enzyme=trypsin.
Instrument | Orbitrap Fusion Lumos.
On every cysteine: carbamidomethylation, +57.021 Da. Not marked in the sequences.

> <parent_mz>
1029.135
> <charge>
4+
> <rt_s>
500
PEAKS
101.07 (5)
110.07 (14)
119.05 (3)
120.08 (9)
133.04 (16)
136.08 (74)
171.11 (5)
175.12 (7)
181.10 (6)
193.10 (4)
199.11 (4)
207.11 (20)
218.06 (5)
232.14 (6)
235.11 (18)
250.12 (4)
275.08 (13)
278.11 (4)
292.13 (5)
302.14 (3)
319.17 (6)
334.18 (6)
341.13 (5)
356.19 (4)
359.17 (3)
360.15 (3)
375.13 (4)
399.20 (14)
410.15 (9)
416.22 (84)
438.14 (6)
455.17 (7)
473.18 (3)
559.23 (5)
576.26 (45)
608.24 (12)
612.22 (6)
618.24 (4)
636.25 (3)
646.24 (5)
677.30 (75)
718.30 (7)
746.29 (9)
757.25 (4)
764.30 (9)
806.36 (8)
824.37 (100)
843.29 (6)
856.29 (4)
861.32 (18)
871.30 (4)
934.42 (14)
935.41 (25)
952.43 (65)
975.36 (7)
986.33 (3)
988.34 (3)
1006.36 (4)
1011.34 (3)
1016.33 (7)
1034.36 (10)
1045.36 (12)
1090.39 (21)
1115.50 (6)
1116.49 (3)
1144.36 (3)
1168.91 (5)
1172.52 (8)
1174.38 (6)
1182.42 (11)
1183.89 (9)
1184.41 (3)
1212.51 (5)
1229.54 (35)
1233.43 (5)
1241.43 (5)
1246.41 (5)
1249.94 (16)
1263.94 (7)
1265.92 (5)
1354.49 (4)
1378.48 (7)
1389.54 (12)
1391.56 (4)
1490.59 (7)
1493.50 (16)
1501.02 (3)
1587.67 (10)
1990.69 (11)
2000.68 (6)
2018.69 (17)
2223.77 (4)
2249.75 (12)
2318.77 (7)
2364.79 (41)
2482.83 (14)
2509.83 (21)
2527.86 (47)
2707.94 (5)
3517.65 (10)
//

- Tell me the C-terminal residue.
  It is arginine (R).

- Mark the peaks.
  824.37 (y(7)+) | 416.22 (y(4)+) | 677.30 (y(6)+) | 136.08 (immonium Y) | 952.43 (y(8)+) | 576.26 (y(5)+) | 1229.54 (y(11)+) | 935.41 (y(8)-NH3+) | 1090.39 (b(9)+) | 2509.83 (b(21)-NH3+) | 207.11 (a(2)+) | 235.11 (b(2)+) | 861.32 (b(7)+) | 2018.69 (b(17)+) | 133.04 (immonium C(cam)) | 1493.50 (b(12)+) | 110.07 (immonium H) | 399.20 (y(4)-NH3+) | 934.42 (y(8)-H2O+) | 275.08 (internal CN) | 2249.75 (b(19)+) | 1045.36 (b(18)++) | 1990.69 (a(17)+) | 1587.67 (y(14)+) | 746.29 (b(6)+) | 120.08 (immonium F) | 1172.52 (y(10)+) | 806.36 (y(7)-H2O+) | 975.36 (b(8)+) | 175.12 (y(1)+) | 1263.94 (b(21)++) | 1378.48 (b(11)+) | 718.30 (a(6)+) | 334.18 (b(3)+) | 1115.50 (y(9)+) | 181.10 (internal PT-H2O) | 2000.68 (b(17)-H2O+) | 438.14 (internal CNY) | 319.17 (y(3)+) | 232.14 (y(2)+) | 292.13 (internal YQ) | 171.11 (internal PT-CO) | 2707.94 (b(23)-NH3+) | 1233.43 (b(31)+++) | 101.07 (immonium Q) | 1212.51 (y(11)-NH3+) | 218.06 (internal CG) | 559.23 (y(5)-NH3+) | 199.11 (internal PT) | 278.11 (internal NY) | 375.13 (internal VCD) | 250.12 (internal NY-CO) | 636.25 (internal PTCGGY) | 473.18 (internal PTCGG) | 302.14 (y(3)-NH3+)

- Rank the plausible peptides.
  1. AYVCDHDNDCQDGSDEHACNYPTCGGYQFTCPSGR | almost certain, 99%

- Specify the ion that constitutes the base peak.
  m/z 824.37 = y(7)+; the last 7 residues (FTCPSGR), charge 1+.

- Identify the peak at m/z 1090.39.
  The peak at m/z 1090.39 comes from b(9)+, that is, the first 9 residues (AYVCDHDND), charge 1+.

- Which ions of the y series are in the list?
  y1, y2, y3, y4, y5, y6, y7, y8, y9, y10, y11 and y14.

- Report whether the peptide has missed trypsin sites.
  There are none.